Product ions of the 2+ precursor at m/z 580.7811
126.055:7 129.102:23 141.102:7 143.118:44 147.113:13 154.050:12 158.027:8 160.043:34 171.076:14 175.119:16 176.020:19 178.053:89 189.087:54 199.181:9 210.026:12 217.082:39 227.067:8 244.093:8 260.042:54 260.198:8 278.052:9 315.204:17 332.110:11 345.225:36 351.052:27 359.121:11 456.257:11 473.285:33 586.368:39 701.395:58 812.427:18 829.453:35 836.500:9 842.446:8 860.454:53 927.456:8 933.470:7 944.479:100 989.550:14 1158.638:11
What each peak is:
175.12: y1
345.23: y3
473.29: y4
586.37: y5
701.40: y6
829.45: y7
944.48: y8
217.08: b2
332.11: b3
456.26: y4-NH3
812.43: y7-NH3
927.46: y8-NH3
189.09: a2
244.09: int. DQ
359.12: int. DQD
Proposed peptide: SEDQDLQGLR
Confidence: 99%
Chemical formula: C46H77N15O20
Mass error: +0.6 ppm
Cleavages seen: 7 of 9
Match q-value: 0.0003
Protein: Methyl-CpG-binding protein 2 (Mecp2, Q9Z2D6)

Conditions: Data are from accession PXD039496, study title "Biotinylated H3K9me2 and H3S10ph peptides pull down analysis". Source organism: Mus musculus. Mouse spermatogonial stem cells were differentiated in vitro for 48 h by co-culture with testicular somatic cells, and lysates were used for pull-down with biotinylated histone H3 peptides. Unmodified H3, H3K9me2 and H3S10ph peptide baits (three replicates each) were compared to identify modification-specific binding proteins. Sample conditions: strain: EGFP-SSC cell line; material: spermatogonial stem cell lysate; time: 48 h differentiation co-culture; extract: biotin-streptavidin peptide pull-down, on-bead digest. Proteins were cut into peptides with trypsin. Recorded on Orbitrap Fusion Lumos. Peaks come from MaxQuant's processed lists, in which most multiply charged fragments are given as 1+.